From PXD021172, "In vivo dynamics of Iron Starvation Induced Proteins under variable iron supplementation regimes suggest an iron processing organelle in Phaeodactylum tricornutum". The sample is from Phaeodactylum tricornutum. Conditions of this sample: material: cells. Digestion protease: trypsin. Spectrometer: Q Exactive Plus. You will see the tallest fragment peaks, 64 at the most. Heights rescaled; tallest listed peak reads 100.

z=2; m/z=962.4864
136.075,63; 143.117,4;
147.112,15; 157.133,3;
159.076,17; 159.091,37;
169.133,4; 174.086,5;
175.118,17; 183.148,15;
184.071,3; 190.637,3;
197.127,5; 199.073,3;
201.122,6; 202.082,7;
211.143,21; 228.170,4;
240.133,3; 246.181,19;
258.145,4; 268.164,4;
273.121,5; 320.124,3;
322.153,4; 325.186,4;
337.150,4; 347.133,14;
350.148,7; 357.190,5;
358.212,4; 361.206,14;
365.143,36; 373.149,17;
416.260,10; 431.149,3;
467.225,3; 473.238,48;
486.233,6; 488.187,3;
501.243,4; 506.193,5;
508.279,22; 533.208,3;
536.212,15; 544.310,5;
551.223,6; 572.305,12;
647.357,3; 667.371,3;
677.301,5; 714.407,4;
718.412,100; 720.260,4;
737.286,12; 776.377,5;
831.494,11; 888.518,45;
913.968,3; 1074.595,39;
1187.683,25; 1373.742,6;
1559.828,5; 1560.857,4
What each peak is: {"y1": 147.112, "y2": 246.181, "y3": 361.206, "y4": 508.279, "y6": 718.412, "y7": 831.494, "y8": 888.518, "y9": 1074.595, "y10": 1187.683, "y11": 1373.742, "y12": 1559.828, "b2": 202.082, "b3": 365.143, "b4": 551.223, "b5": 737.286, "y2-H2O": 228.170, "b2-H2O": 184.071, "b3-H2O": 347.133, "b4-H2O": 533.208, "b5-NH3": 720.260, "a2": 174.086, "a3": 337.150, "int(LP-CO)": 183.148, "int(LP)": 211.143, "int(GLP)": 268.164, "int(YW-CO)": 322.153, "int(YW)": 350.148, "int(LWG)": 357.190, "int(PLF)": 358.212, "int(WE(cam))": 373.149, "int(PLFD)": 473.238, "int(WE(cam)L)": 486.233, "int(YWE(cam))": 536.212, "int(PLFDV)": 572.305, "immonium Y": 136.075, "immonium W": 159.091}
First choice: NSYWE(cam)LWGLPLFDVK
How sure: 90%
Modified residues: carbamidomethylation on E5
Formula: C94H130N20O24
Error: +0.8 ppm
Matched intensity: 83%
Bond coverage: 12 of 14
From protein: Multifunctional fusion protein (rbcS, A0T0E2)
Residues: 45-59
Observed mass: 1922.958 Da
Stretches of unproven order: N1-S2, P10-L11